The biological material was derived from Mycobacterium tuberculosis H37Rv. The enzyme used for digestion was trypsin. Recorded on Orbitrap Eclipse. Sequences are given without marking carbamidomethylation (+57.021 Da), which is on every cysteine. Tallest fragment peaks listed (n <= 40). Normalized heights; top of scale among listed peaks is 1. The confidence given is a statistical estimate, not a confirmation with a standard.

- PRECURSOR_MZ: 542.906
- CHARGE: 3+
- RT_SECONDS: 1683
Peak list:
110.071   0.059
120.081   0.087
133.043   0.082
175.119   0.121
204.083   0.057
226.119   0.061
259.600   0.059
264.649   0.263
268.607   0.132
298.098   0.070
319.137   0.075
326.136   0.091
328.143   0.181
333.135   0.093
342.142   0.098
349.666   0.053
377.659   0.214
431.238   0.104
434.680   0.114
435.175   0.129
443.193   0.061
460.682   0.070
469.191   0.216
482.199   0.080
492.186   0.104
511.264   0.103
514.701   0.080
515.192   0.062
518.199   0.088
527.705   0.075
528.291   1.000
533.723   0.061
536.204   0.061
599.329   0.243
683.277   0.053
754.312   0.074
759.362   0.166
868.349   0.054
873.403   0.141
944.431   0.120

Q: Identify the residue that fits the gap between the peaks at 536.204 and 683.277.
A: The difference is 147.073, which corresponds to phenylalanine (F), residue mass 147.068.

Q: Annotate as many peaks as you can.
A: [(175.119, "y1+"), (431.238, "y3+"), (528.291, "y4+"), (264.649, "y4++"), (599.329, "y5+"), (759.362, "y6+"), (873.403, "y7+"), (944.431, "y8+"), (298.098, "b2+"), (536.204, "b4+"), (268.607, "b4++"), (683.277, "b5+"), (342.142, "b5++"), (754.312, "b6+"), (377.659, "b6++"), (868.349, "b7+"), (434.680, "b7++"), (514.701, "b8++"), (511.264, "y4-NH3+"), (518.199, "b4-H2O+"), (259.600, "b4-H2O++"), (333.135, "b5-H2O++"), (226.119, "PQ internal"), (110.071, "imm(H)"), (120.081, "imm(F)"), (133.043, "imm(C(cam))")]

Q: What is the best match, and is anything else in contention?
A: HCHTFANCAPQQR [99%]

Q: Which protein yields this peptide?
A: Carboxylic ester hydrolase (lipT, O53488), residues 65 to 77.

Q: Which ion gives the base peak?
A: The identity of the m/z 528.291 peak is y4+: the last 4 residues (PQQR), charge 1+.

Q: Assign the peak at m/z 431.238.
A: Ion: y3+. m/z: 431.238. Corresponds to the last 3 residues (QQR), charge 1+.

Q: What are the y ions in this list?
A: y1, y3, y4, y5, y6, y7 and y8.